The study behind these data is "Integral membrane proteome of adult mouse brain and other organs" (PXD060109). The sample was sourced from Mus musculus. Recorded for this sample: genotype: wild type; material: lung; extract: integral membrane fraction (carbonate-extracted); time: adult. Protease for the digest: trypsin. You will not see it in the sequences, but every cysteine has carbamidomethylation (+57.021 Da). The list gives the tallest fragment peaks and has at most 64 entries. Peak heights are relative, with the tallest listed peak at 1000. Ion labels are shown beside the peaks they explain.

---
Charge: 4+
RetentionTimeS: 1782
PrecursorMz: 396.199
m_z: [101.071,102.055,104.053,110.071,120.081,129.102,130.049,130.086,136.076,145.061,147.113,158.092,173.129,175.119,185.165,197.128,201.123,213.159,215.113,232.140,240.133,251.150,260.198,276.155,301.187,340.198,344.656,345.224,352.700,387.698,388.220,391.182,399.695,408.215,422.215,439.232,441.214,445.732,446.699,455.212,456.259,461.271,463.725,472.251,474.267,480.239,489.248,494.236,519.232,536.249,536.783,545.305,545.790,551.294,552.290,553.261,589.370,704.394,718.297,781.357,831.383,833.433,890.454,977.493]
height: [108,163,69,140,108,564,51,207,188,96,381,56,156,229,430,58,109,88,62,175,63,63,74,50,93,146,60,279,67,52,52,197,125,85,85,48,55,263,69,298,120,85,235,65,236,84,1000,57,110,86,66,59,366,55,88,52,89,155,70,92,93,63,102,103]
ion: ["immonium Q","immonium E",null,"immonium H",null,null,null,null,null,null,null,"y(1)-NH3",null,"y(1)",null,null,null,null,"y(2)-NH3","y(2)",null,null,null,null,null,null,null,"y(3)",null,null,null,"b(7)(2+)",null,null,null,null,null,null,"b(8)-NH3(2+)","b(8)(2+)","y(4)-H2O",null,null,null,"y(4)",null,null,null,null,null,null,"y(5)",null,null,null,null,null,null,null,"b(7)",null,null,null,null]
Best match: LRGDHSDQQAELGR
Match probability: 0.99
Calculated monoisotopic mass: 1580.7655 Da
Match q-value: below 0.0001
Protein match: Peroxisomal acyl-coenzyme A oxidase 3 (Acox3, Q9EPL9)
Protein positions: 385-398
Taxon: Mus musculus
Measured neutral mass: 1580.767 Da
Residues the ladder does not order: L1-D7